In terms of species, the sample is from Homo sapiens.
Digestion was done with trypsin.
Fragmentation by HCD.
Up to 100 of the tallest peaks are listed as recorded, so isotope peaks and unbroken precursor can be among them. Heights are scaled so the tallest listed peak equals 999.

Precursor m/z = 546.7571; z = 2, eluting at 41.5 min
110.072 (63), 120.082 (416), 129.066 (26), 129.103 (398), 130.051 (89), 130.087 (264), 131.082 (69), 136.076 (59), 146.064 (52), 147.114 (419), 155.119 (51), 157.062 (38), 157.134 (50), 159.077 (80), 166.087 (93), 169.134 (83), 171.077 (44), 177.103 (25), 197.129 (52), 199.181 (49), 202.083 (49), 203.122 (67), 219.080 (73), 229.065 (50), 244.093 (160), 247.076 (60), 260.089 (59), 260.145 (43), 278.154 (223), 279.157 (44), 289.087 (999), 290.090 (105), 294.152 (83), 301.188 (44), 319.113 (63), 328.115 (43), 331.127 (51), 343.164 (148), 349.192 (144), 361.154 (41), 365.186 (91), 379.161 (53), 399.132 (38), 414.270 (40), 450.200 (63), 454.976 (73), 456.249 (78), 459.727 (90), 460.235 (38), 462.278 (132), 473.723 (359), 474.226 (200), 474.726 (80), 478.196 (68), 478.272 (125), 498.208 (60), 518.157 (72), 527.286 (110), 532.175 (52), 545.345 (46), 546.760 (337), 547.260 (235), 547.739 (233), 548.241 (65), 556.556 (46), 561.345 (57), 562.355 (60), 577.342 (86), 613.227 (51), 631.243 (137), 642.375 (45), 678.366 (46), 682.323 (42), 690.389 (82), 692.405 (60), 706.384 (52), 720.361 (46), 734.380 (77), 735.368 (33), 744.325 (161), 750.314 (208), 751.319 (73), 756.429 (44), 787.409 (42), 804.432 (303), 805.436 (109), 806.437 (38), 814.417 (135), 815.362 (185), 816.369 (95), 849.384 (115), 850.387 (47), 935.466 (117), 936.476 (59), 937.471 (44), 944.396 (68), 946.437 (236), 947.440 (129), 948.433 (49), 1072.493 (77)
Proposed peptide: (+42.01)-DMNEVLAMK
Confidence in the match: very strong
Modified residues: acetylation on the N-terminus
Error: +0.5 ppm
Matched intensity: 48%
Protein match: Ankyrin repeat and MYND domain-containing protein 2 (ANKMY2, Q8IV38)
Taxon: Homo sapiens
Neutral mass: 1091.500 Da
Residues whose order the peaks leave open: none
Interpreted peaks: 289.087 -> b2, 147.114 -> y1, 129.103 -> y1-18, 546.760 -> parent^2+, 804.432 -> y7, 130.087 -> y1-17, 547.260 -> parent^2+ isotope, 278.154 -> y2, 815.362 -> b7, 744.325 -> b6, 343.164 -> int. NEV, 349.192 -> y3, 631.243 -> b5, 462.278 -> y4, 935.466 -> y8, 805.436 -> y7 isotope, 290.090 -> b2 isotope, 816.369 -> b7 isotope, 459.727 -> y8-17^2+, 130.051 -> a1, 690.389 -> y6, 456.249 -> int. NEVL, 936.476 -> y8 isotope, 561.345 -> y5, 532.175 -> b4, 613.227 -> b5-18, 279.157 -> y2 isotope, 937.471 -> y8 2nd isotope, 260.145 -> y2-18, 787.409 -> y7-17, 806.437 -> y7 2nd isotope